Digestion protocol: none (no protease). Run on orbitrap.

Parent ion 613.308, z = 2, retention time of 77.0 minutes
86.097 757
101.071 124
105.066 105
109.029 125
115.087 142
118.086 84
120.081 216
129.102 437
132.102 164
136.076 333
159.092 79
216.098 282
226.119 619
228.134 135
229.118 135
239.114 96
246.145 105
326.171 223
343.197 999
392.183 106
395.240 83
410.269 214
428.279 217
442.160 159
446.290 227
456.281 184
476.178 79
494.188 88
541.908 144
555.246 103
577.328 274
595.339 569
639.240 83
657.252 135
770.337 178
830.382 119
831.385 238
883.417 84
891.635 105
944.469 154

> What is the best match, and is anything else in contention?
  SQYDYILPQV: confident

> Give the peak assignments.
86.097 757 imm. L/I
101.071 124 imm. Q
105.066 105 unassigned
109.029 125 unassigned
115.087 142 unassigned
118.086 84 y1
120.081 216 unassigned
129.102 437 unassigned
132.102 164 unassigned
136.076 333 imm. Y
159.092 79 unassigned
216.098 282 b2
226.119 619 PQ internal
228.134 135 y2-H2O
229.118 135 y2-NH3
239.114 96 unassigned
246.145 105 y2
326.171 223 y3-NH3
343.197 999 y3
392.183 106 DYI internal
395.240 83 unassigned
410.269 214 unassigned
428.279 217 unassigned
442.160 159 YDY internal
446.290 227 unassigned
456.281 184 y4
476.178 79 b4-H2O
494.188 88 b4
541.908 144 unassigned
555.246 103 YDYI internal
577.328 274 unassigned
595.339 569 unassigned
639.240 83 b5-H2O
657.252 135 b5
770.337 178 b6
830.382 119 unassigned
831.385 238 unassigned
883.417 84 b7
891.635 105 unassigned
944.469 154 unassigned

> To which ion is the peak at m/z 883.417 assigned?
m/z 883.417 = b7; the first 7 residues (SQYDYIL), charge 1+.

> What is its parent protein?
BOS complex subunit NOMO1 (NOMO1, Q15155), residues 1121 to 1130; number of other genes with the same peptide: 2.